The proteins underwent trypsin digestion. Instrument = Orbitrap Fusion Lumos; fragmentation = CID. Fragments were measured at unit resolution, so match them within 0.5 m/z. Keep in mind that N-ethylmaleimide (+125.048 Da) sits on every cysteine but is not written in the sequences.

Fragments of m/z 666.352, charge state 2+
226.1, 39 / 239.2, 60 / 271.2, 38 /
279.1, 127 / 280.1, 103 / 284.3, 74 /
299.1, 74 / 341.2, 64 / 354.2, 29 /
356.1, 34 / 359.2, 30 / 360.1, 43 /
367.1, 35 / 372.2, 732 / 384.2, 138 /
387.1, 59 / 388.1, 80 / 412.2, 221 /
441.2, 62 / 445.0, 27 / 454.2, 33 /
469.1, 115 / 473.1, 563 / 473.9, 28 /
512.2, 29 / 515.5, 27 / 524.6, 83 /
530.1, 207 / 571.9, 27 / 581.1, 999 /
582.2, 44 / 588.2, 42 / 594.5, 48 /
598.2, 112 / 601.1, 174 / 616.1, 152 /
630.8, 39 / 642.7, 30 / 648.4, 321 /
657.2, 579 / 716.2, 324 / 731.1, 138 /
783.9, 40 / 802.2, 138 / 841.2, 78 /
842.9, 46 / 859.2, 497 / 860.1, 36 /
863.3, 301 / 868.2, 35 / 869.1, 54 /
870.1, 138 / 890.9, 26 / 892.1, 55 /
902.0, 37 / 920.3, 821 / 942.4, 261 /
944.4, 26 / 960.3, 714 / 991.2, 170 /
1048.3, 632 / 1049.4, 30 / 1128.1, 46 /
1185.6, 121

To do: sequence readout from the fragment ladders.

The precursor is at m/z 666.352, its charge is 2+, and its neutral mass is 1330.689 Da.

The y series goes from the C-terminus, and its starting value is water plus a proton (19.018):
y ion 372.2: +353.2 = a gap (residues unknown)
y ion 473.1: +100.9 = T
y ion 530.1: +57.0 = G
y ion 601.1: +71.0 = A
y ion 716.2: +115.1 = D
y ion 863.3: +147.1 = F
y ion 920.3: +57.0 = G
y ion 991.2: +70.9 = A
y ion 1048.3: +57.1 = G
Last y ion to whole peptide (MH+): 283.4 = tentatively P + W, order unknown

Stepping through the b ions from the N-terminus, beginning from a proton (1.007):
b ion 341.2: +340.2 = a gap (residues unknown)
b ion 412.2: +71.0 = A
b ion 469.1: +56.9 = G
b ion 616.1: +147.0 = F
b ion 731.1: +115.0 = D
b ion 802.2: +71.1 = A
b ion 859.2: +57.0 = G
b ion 960.3: +101.1 = T
b ion 1185.6: +225.3 = tentatively K/Q + P, order unknown
End of the b ladder to MH+ - H2O: 128.1 = K/Q

The steps fix [283.4]GAGFDAGT[225.3](K/Q), where a mass stands for residues that they leave open.

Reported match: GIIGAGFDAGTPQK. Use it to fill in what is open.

The gap of 283.4 is GII, calculated 283.190.
The gap of 225.3 is PQ, calculated 225.111.
The peptide's calculated mass is 1330.688 Da.

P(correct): 99%
Annotation:
* 372.2 = y3+
* 473.1 = y4+
* 530.1 = y5+
* 601.1 = y6+
* 716.2 = y7+
* 863.3 = y8+
* 920.3 = y9+
* 991.2 = y10+
* 1048.3 = y11+
* 524.6 = y11++
* 581.1 = y12++
* 341.2 = b4+
* 412.2 = b5+
* 469.1 = b6+
* 616.1 = b7+
* 731.1 = b8+
* 802.2 = b9+
* 859.2 = b10+
* 960.3 = b11+
* 1185.6 = b13+
* 512.2 = y5-H2O+
* 598.2 = b7-H2O+
* 841.2 = b10-H2O+
* 942.4 = b11-H2O+
* 384.2 = a5+
* 441.2 = a6+
* 588.2 = a7+
* 657.2 = parent-H2O++
* 473.9 = y4+ isotope
* 860.1 = b10+ isotope
* 1049.4 = y11+ isotope